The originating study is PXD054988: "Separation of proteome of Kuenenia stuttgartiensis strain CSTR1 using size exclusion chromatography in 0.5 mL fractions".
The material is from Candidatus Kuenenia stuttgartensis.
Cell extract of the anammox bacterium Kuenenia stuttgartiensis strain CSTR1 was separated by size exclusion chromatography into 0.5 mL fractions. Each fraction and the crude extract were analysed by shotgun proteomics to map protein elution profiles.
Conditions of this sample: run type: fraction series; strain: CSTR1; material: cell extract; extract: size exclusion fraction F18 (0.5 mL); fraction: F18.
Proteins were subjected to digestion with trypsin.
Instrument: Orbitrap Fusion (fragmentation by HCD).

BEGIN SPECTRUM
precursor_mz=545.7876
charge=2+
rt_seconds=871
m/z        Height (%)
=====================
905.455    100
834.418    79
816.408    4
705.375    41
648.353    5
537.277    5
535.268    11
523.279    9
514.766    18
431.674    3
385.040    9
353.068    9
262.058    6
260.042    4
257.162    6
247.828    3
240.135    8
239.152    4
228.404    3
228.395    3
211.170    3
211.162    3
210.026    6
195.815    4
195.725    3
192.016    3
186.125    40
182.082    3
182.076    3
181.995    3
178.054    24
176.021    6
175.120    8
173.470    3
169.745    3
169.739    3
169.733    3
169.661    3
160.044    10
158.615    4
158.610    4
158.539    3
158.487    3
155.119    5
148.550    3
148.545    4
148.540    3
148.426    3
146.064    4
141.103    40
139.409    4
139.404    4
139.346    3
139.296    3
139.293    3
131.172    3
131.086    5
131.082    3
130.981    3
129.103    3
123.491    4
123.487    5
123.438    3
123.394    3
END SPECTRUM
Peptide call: [Carbamidomethyl]-KAEGLTC[Carbamidomethyl]VR
Conf.: 0.55
Other contenders: K[Carbamidomethyl]AEGLTC[Carbamidomethyl]VR (prob. 0.30)
Same sequence; the site is what is uncertain.
Organism: Kuenenia stuttgartiensis
Observed mass: 1089.561 Da
Annotated peaks, taking the likeliest candidate: y1 = 175.120 | y4 = 535.268 | y5 = 648.353 | y6 = 705.375 | y7 = 834.418 | y8 = 905.455 | b1 = 186.125 | b2 = 257.162 | y7-H2O = 816.408 | b2-H2O = 239.152 | b2-NH3 = 240.135 | precursor-NH3²⁺ = 537.277